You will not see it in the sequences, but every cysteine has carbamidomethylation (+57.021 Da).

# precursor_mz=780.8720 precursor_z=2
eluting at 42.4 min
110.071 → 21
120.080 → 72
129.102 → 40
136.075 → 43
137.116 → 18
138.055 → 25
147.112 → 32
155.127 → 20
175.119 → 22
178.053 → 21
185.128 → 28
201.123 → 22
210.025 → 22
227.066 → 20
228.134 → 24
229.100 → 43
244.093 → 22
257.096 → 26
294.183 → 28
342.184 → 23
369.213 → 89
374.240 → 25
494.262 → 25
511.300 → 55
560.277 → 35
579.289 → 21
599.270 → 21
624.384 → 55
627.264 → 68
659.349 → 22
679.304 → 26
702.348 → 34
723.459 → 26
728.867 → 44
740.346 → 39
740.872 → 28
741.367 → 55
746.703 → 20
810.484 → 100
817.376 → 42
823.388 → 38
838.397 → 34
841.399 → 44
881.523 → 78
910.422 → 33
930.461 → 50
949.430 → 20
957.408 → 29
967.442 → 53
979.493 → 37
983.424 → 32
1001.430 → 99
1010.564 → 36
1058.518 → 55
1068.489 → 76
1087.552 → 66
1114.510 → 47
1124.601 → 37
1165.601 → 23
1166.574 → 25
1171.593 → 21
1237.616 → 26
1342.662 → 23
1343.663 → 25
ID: AM[Oxidation]GNLQIDFADPSR[Label:13C(6)15N(4)]
Match confidence: very strong, 99%
Lower-ranked matches: none in contention
Mods: oxidation on M2 and a heavy SILAC label on R14 | Theoretical neutral mass: 1559.7278 Da | Precursor error: +1.1 ppm | Explained intensity: 20% | Cleavages seen: 8 of 13 | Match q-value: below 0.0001 | Species: Homo sapiens | Observed mass: 1559.729 Da | Order not shown by the fragments: A1-M2, G3-N4, F9-D11, P12-S13
Fragment annotation: [(120.080, "immonium F"), (185.128, "y1"), (369.213, "y3"), (702.348, "y6"), (817.376, "y7"), (841.399, "b8-H2O"), (930.461, "y8"), (1058.518, "y9"), (1171.593, "y10"), (1342.662, "y12"), (1343.663, "y12 13C")]

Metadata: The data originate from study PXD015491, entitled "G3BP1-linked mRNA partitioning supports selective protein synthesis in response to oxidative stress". The sample was prepared from Homo sapiens. Experimental condition: strain: PC-3; material: cells; extract: streptavidin pull-down of APEX-biotinylated proteins; silac mix: light empty-vector APEX control and heavy APEX-G3BP1. The enzyme used for digestion was trypsin. MS/MS on Orbitrap Fusion Lumos, fragmentation by HCD.